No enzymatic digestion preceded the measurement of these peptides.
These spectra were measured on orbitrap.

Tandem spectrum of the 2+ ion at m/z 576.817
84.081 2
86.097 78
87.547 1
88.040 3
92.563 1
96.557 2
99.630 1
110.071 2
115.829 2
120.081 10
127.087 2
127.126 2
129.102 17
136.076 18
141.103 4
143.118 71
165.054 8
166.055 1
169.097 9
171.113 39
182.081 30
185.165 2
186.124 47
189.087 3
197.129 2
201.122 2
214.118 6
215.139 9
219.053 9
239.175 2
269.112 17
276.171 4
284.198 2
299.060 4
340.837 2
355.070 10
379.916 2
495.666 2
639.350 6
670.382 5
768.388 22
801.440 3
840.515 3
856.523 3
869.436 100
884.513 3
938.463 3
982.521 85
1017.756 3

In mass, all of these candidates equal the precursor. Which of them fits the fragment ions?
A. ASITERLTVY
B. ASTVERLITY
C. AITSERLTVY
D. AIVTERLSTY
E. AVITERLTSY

E

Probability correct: 0.99
Fragment ions: 86.097 -> immonium L/I, 136.076 -> immonium Y, 143.118 -> a2, 171.113 -> b2, 182.081 -> y1, 189.087 -> internal TS, 197.129 -> internal IT-H2O, 215.139 -> internal IT, 269.112 -> y2, 284.198 -> b3, 639.350 -> y5, 670.382 -> b6, 768.388 -> y6, 856.523 -> a8, 869.436 -> y7, 884.513 -> b8, 982.521 -> y8